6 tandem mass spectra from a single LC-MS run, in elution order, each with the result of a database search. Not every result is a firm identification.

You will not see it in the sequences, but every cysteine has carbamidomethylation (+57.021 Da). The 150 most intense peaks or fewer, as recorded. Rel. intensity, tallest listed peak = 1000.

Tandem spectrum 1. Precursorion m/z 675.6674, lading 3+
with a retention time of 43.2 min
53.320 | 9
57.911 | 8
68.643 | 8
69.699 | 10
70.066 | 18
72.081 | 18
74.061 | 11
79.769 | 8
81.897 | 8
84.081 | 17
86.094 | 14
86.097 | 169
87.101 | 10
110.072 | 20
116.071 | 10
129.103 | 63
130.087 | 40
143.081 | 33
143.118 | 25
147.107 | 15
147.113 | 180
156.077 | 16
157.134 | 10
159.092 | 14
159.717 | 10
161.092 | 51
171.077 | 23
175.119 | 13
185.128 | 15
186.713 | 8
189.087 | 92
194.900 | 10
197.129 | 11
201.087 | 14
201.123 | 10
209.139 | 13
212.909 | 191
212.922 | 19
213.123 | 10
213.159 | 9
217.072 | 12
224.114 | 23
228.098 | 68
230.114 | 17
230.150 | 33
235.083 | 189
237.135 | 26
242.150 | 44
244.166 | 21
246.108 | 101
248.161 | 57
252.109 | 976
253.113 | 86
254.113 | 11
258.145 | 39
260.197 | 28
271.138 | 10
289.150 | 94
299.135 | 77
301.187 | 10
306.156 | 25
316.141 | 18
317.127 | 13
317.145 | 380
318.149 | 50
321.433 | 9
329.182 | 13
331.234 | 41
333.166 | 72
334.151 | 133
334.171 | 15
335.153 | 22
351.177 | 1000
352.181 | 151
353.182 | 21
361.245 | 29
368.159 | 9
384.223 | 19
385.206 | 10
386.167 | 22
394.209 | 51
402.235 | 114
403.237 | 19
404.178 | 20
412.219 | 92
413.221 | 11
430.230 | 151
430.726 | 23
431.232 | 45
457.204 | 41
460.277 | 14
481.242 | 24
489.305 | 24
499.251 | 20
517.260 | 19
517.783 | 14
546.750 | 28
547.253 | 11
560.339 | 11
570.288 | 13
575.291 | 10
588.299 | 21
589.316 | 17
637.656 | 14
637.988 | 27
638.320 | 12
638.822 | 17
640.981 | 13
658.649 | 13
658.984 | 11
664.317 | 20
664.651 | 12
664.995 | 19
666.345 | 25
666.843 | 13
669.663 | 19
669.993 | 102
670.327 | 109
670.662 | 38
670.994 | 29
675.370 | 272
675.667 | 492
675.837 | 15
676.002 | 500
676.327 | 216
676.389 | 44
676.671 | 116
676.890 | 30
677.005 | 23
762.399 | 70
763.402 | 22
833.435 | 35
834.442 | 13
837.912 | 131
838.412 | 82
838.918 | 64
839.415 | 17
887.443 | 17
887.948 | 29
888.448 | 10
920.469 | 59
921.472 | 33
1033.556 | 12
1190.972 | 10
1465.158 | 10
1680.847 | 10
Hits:
* NHVPTAETISDRDEEALK (near certain, 99%)
Explained peaks:
147.113 y1
74.061 y1^2+
260.197 y2
331.234 y3
460.277 y4
589.316 y5
588.299 y10^2+
638.822 y11^2+
837.912 y15^2+
887.443 y16^2+
637.656 y17^3+
252.109 b2
351.177 b3
129.103 y1-H2O
130.087 y1-NH3
235.083 b2-NH3
333.166 b3-H2O
334.151 b3-NH3
224.114 a2
669.663 prec-H2O^3+
669.993 prec-NH3^3+
675.667 prec^3+
157.134 int AL-CO
185.128 int AL
197.129 int VP
201.087 int AE
201.123 int IS
209.139 int HV-CO
237.135 int HV
70.066 imm. P
72.081 imm. V
84.081 imm. K-NH3
86.097 imm. L/I
110.072 imm. H
87.101 imm. L/I iso1
253.113 b2 iso1
334.171 b3-H2O iso1
335.153 b3-NH3 iso1
352.181 b3 iso1
353.182 b3 iso2
637.988 y17^3+ iso1
638.320 y17^3+ iso2
670.327 prec-NH3^3+ iso1
670.662 prec-NH3^3+ iso2
670.994 prec-NH3^3+ iso3
676.002 prec^3+ iso1
838.412 y15^2+ iso1
838.918 y15^2+ iso2
839.415 y15^2+ iso3
887.948 y16^2+ iso1
888.448 y16^2+ iso2

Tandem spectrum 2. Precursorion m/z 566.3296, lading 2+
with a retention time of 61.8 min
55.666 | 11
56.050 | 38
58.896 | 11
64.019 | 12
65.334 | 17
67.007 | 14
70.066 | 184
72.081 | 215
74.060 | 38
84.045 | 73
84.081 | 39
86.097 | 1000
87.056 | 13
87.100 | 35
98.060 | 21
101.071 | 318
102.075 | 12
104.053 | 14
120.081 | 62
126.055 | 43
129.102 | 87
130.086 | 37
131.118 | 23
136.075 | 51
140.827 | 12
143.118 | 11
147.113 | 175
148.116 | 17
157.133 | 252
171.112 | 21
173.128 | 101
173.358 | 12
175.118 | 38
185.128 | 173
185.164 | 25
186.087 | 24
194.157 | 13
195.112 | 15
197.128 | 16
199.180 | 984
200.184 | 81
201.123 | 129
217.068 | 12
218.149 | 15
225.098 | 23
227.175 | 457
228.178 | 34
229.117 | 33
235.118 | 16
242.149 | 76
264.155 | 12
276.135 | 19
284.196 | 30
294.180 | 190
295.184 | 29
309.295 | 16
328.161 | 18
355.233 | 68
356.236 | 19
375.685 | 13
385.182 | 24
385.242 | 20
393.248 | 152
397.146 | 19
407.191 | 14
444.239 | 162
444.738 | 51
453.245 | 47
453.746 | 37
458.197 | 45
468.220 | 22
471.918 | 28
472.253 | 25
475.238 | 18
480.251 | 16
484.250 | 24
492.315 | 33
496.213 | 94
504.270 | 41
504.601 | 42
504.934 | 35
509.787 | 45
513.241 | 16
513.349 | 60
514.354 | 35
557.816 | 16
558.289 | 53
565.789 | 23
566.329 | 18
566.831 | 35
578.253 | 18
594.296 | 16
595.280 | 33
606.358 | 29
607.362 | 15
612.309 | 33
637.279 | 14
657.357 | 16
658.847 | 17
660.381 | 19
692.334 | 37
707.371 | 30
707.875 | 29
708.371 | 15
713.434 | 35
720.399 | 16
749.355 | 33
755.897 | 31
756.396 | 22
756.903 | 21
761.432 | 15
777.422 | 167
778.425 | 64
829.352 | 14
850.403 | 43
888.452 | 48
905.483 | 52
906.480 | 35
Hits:
* LLQGNNVVFK (near certain, 99%)
Explained peaks:
147.113 y1
294.180 y2
393.248 y3
492.315 y4
606.358 y5
720.399 y6
777.422 y7
905.483 y8
453.245 y8^2+
509.787 y9^2+
227.175 b2
355.233 b3
129.102 y1-H2O
130.086 y1-NH3
888.452 y8-NH3
199.180 a2
557.816 prec-NH3^2+
566.329 prec^2+
186.087 int QG
242.149 int LQ
328.161 int NNV
385.182 int GNNV
72.081 imm. V
84.045 imm. Q-NH3
84.081 imm. K-NH3
86.097 imm. L/I
87.056 imm. N
101.071 imm. Q
120.081 imm. F
87.100 imm. L/I iso1
102.075 imm. Q iso1
148.116 y1 iso1
200.184 a2 iso1
228.178 b2 iso1
295.184 y2 iso1
356.236 b3 iso1
453.746 y8^2+ iso1
607.362 y5 iso1
778.425 y7 iso1
906.480 y8 iso1
Apparently also in the isolation window: LAVTGPSAFDR, 2+, precursor 567.30. Ions: y1 175.118, b2 185.128, b3 284.196, b4 385.242, y5 595.280, y6 692.334, y7 749.355, y8 850.403

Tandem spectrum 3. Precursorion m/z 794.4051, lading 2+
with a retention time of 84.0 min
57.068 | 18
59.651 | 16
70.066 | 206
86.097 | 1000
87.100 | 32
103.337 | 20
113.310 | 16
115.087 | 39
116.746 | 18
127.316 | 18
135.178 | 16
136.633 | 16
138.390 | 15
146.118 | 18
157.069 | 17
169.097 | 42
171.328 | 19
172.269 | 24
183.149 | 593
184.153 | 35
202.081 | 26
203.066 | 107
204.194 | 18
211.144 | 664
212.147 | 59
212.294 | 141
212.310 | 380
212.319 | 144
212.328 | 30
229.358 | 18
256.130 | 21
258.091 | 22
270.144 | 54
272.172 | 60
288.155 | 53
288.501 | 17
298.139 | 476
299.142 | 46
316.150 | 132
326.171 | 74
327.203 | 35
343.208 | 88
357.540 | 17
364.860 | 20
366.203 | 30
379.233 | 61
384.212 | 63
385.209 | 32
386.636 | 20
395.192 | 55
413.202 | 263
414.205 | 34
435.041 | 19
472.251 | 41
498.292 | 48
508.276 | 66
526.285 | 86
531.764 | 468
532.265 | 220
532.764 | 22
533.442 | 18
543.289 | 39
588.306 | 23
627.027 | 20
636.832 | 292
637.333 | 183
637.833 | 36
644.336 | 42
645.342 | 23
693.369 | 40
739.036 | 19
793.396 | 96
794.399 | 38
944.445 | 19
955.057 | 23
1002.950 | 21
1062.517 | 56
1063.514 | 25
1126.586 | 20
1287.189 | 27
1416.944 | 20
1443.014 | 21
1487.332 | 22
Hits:
* DSIPLPASYTAEAPR (near certain, 99%)
Explained peaks:
272.172 y2
343.208 y3
472.251 y4
543.289 y5
644.336 y6
1062.517 y10
531.764 y10^2+
588.306 y11^2+
636.832 y12^2+
693.369 y13^2+
203.066 b2
316.150 b3
413.202 b4
526.285 b5
298.139 b3-H2O
395.192 b4-H2O
508.276 b5-H2O
288.155 a3
385.209 a4
498.292 a5
794.399 prec^2+
169.097 int PA
183.149 int IP-CO
211.144 int IP
256.130 int PAS
379.233 int PLPA
70.066 imm. P
86.097 imm. L/I
87.100 imm. L/I iso1
184.153 int IP-CO iso1
212.147 int IP iso1
299.142 b3-H2O iso1
414.205 b4 iso1
532.265 y10^2+ iso1
532.764 y10^2+ iso2
637.333 y12^2+ iso1
637.833 y12^2+ iso2
645.342 y6 iso1
1063.514 y10 iso1

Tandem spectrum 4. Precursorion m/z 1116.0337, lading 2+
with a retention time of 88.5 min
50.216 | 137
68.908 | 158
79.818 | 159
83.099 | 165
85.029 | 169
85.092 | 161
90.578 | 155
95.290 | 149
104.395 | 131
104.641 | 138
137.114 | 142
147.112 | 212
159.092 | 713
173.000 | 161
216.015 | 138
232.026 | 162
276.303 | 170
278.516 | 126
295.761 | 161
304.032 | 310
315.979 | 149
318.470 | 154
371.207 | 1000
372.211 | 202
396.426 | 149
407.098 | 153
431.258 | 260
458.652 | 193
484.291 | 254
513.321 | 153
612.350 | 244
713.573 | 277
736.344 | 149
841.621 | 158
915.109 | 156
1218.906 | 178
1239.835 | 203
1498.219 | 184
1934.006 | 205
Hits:
* LAWLGAEVDEEANNSNSGGAVK (toss-up, 60%)
Explained peaks:
147.112 y1
431.258 y5
371.207 b3
484.291 b4
612.350 b6
159.092 imm. W
372.211 b3 iso1

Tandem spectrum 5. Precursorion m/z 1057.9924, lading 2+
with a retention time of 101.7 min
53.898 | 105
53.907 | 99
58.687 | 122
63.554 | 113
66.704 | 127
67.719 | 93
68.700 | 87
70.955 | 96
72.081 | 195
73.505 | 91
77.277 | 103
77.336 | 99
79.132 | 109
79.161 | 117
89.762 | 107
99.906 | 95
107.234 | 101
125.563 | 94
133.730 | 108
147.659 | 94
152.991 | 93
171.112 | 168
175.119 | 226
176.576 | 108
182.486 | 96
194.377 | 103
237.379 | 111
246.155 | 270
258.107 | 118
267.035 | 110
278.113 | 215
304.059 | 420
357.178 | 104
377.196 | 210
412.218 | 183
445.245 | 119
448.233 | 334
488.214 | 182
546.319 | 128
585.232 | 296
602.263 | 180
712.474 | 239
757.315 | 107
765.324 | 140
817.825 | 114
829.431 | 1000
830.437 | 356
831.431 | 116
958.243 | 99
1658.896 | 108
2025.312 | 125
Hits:
* VAEGMNYNPYFPGGGIAMAR (near certain, 99%)
Explained peaks:
175.119 y1
246.155 y2
377.196 y3
448.233 y4
829.431 y9
171.112 b2
357.178 b4
488.214 b5
602.263 b6
765.324 b7
585.232 b6-NH3
258.107 int AEG
278.113 int NY
72.081 imm. V
830.437 y9 iso1

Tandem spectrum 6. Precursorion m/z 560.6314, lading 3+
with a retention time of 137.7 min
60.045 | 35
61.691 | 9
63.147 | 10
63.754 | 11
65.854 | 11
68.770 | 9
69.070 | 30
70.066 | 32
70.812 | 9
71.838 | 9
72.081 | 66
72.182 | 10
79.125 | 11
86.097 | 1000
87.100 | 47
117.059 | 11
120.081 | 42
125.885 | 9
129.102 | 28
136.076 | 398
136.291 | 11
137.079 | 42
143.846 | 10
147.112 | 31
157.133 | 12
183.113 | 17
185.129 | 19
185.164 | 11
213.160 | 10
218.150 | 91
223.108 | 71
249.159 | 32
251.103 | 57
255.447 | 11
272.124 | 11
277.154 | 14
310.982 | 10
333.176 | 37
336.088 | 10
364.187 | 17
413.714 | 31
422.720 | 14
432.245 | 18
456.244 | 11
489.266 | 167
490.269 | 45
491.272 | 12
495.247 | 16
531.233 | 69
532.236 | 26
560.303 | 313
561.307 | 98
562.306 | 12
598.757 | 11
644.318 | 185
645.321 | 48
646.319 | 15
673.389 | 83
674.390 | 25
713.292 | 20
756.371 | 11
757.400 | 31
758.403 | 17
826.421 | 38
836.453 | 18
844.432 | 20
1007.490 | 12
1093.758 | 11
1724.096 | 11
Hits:
* RVCDLISYIAGVDAK (near certain, 99%)
Explained peaks:
147.112 y1
218.150 y2
333.176 y3
432.245 y4
489.266 y5
673.389 y7
836.453 y8
531.233 b4
644.318 b5
757.400 b6
844.432 b7
422.720 b7^2+
1007.490 b8
129.102 y1-H2O
120.081 b2-NH3^2+
826.421 b7-H2O
413.714 b7-H2O^2+
495.247 b8-H2O^2+
157.133 int IA-CO
185.129 int IA
223.108 int SY-CO
249.159 int YI-CO
251.103 int SY
272.124 int GVD
277.154 int YI
364.187 int ISY
60.045 imm. S
72.081 imm. V
86.097 imm. L/I
136.076 imm. Y
87.100 imm. L/I iso1
137.079 imm. Y iso1
490.269 y5 iso1
491.272 y5 iso2
532.236 b4 iso1
645.321 b5 iso1
646.319 b5 iso2
674.390 y7 iso1
758.403 b6 iso1

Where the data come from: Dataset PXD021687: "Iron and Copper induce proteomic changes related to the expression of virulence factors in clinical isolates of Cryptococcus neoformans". organism=Cryptococcus neoformans VNI. The sample: strain: clinical isolate 2807 (VNI); material: cytoplasmic protein extract of yeast cells; medium: minimal medium. The proteins had been digested by trypsin. Run on Q Exactive HF.